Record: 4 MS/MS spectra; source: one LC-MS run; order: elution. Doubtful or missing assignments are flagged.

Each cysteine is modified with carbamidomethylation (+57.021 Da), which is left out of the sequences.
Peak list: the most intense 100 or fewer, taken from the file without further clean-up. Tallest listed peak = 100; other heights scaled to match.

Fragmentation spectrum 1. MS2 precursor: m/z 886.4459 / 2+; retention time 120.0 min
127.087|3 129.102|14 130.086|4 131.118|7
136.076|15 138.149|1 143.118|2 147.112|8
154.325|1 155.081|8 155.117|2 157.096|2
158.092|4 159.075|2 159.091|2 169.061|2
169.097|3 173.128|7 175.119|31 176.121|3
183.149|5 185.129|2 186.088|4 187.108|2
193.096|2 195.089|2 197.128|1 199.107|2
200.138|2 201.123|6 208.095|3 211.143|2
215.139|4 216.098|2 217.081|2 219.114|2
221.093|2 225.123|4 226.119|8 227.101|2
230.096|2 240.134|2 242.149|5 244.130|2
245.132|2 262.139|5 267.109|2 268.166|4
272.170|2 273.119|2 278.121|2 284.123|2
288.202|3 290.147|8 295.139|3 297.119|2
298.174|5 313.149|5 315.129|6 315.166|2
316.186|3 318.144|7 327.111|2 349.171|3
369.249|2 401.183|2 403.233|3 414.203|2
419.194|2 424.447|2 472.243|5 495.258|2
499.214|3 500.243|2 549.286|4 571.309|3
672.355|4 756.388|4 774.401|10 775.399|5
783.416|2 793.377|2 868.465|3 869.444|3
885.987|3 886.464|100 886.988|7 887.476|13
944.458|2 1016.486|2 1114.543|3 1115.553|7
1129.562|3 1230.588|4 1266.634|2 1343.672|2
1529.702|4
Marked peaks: 175.119 is y1 | 290.147 is y2 | 419.194 is y3 | 1016.486 is y9 | 1129.562 is y10 | 1266.634 is y11 | 157.096 is b2 | 244.130 is b3 | 158.092 is y1-NH3 | 273.119 is y2-NH3 | 401.183 is y3-H2O | 499.214 is y4-NH3 | 500.243 is y9-NH3++ | 226.119 is b3-H2O | 869.444 is b8-H2O | 129.102 is a2 | 284.123 is internal-GPE | 136.076 is imm(Y) | 176.121 is y1 isotope
Best hit: GVSVYHLMLQAGPEDR
Probability: 0.99
Other contenders: n/a
Matched intensity: 23%
Cleavages seen: 8 of 15
Order not fixed by the main ion series: G1-V2, V4-Y5, M8-P13

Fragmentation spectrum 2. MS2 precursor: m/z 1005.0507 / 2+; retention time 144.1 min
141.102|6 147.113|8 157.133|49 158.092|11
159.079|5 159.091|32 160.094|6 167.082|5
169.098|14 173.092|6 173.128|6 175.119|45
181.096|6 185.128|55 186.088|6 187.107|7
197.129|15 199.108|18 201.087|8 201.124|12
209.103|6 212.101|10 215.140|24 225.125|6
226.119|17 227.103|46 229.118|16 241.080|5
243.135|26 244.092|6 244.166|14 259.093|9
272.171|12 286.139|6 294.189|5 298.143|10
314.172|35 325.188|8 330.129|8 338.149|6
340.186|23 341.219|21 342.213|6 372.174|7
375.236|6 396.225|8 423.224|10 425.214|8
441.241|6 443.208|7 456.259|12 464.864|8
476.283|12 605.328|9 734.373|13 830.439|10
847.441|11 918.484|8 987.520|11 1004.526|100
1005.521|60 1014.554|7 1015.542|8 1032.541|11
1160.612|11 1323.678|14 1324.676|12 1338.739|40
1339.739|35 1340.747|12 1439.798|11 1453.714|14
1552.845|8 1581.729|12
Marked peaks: 175.119 is y1 | 456.259 is y4 | 830.439 is y8 | 1014.554 is y10 | 1338.739 is y13 | 1439.798 is y14 | 159.079 is b2 | 1552.845 is b16 | 158.092 is y1-NH3 | 212.101 is b3-H2O | 1160.612 is b12-H2O | 1339.739 is y13 isotope | 1340.747 is y13 2nd isotope
Best hit: ASAPELTPQVLASLSSPPSR as its M+1 isotope
Probability: 0.55
Other contenders: IASSVSERQRLAAAGHTVR 0.10

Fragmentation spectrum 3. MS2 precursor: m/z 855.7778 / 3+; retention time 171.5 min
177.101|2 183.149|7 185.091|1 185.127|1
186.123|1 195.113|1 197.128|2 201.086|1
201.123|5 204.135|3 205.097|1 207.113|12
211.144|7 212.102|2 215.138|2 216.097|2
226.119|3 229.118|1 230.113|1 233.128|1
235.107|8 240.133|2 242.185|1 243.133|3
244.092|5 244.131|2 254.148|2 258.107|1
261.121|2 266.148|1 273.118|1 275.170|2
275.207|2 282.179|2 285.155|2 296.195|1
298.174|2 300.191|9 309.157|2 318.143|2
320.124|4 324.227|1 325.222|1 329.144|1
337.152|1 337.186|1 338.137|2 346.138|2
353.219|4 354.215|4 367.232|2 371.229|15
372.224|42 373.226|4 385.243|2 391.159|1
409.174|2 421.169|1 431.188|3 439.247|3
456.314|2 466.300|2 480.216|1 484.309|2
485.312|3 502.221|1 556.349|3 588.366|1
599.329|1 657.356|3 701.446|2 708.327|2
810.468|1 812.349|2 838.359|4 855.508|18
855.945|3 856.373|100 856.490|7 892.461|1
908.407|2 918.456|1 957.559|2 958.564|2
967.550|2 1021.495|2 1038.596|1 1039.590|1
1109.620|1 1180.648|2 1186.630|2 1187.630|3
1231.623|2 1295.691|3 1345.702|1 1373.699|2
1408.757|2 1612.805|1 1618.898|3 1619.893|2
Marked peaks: 275.207 is y2 | 588.366 is y5 | 701.446 is y6 | 967.550 is y8 | 1038.596 is y9 | 1109.620 is y10 | 1180.648 is y11 | 1295.691 is y12 | 1408.757 is y13 | 1618.898 is y15 | 235.107 is b2 | 318.143 is b3-H2O | 207.113 is a2 | 1619.893 is y15 isotope
Best hit: YATGFDGAYPLLDAAAHELAELKK as its M+1 isotope
Probability: 0.90
Other contenders: n/a
Matched intensity: 10%
Cleavages seen: 11 of 23
Order not fixed by the main ion series: Y1-A2, T3-Y9, P10-L11, H17-E18, A20-L22

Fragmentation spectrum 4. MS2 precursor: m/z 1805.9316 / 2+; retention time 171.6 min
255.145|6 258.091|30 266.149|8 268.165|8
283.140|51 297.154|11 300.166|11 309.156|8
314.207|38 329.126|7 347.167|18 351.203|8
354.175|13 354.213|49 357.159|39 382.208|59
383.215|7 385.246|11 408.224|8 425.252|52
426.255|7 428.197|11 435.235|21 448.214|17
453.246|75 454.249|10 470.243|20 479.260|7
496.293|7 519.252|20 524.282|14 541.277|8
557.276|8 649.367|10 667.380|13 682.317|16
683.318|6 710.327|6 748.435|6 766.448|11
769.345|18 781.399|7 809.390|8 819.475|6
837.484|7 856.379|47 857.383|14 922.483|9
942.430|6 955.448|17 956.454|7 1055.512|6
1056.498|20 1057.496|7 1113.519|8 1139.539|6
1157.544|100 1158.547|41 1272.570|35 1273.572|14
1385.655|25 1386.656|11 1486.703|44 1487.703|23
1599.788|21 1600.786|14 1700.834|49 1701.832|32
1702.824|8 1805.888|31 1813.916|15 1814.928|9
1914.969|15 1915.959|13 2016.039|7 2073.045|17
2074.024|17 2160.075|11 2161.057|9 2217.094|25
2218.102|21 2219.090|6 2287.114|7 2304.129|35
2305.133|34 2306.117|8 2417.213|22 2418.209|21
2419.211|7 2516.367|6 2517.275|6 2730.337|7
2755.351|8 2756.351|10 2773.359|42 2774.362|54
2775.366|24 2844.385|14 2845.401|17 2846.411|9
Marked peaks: 347.167 is y3 | 448.214 is y4 | 519.252 is y5 | 682.317 is y6 | 769.345 is y7 | 856.379 is y8 | 955.448 is y9 | 1056.498 is y10 | 1157.544 is y11 | 1272.570 is y12 | 1385.655 is y13 | 1486.703 is y14 | 1599.788 is y15 | 1700.834 is y16 | 1813.916 is y17 | 1914.969 is y18 | 2073.045 is y20 | 2160.075 is y21 | 2217.094 is y22 | 2304.129 is y23 | 2417.213 is y24 | 2773.359 is y27 | 2844.385 is y28 | 314.207 is b3 | 385.246 is b4 | 667.380 is b8 | 766.448 is b9 | 837.484 is b10 | 1139.539 is y11-H2O | 2287.114 is y23-NH3 | 2755.351 is y27-H2O | 649.367 is b8-H2O | 748.435 is b9-H2O | 819.475 is b10-H2O | 258.091 is internal-PC | 268.165 is internal-VAP | 283.140 is internal-PGAG | 297.154 is internal-APGA | 329.126 is internal-APC | 357.159 is internal-PCV | 382.208 is internal-PGAGV | 428.197 is internal-VAPC | 453.246 is internal-PGAGVA | 470.243 is internal-PCVL | 557.276 is internal-PCVLS | 383.215 is internal-PGAGV isotope | 454.249 is internal-PGAGVA isotope | 683.318 is y6 isotope | 857.383 is y8 isotope | 956.454 is y9 isotope | 1057.496 is y10 isotope | 1158.547 is y11 isotope | 1273.572 is y12 isotope | 1386.656 is y13 isotope | 1487.703 is y14 isotope | 1600.786 is y15 isotope | 1701.832 is y16 isotope | 1702.824 is y16 2nd isotope | 1814.928 is y17 isotope | 1915.959 is y18 isotope | 2218.102 is y22 isotope | 2219.090 is y22 2nd isotope | 2305.133 is y23 isotope | 2306.117 is y23 2nd isotope | 2418.209 is y24 isotope | 2419.211 is y24 2nd isotope | 2756.351 is y27-H2O isotope | 2774.362 is y27 isotope | 2775.366 is y27 2nd isotope | 2845.401 is y28 isotope | 2846.411 is y28 2nd isotope
Best hit: TLVAPGAGVAPCVLSGSGTTITLTLDTTVSSYATGDR as its M+1 isotope
Probability: 0.99
Other contenders: n/a
Matched intensity: 81%
Cleavages seen: 26 of 36
Order not fixed by the main ion series: T1-V3, P5-G8, P11-V13, G18-T19, G35-R37

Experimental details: Organism(s): Chlamydomonas reinhardtii. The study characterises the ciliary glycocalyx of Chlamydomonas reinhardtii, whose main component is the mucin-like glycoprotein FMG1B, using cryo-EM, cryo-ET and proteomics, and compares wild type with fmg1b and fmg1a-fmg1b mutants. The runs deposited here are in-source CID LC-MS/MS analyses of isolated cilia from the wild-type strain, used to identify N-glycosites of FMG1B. Recorded for this sample: strain: M32; genotype: wild type; material: isolated cilia. Digestion enzyme: trypsin. The fragmentation method was HCD, and the measurements were made on Q Exactive HF.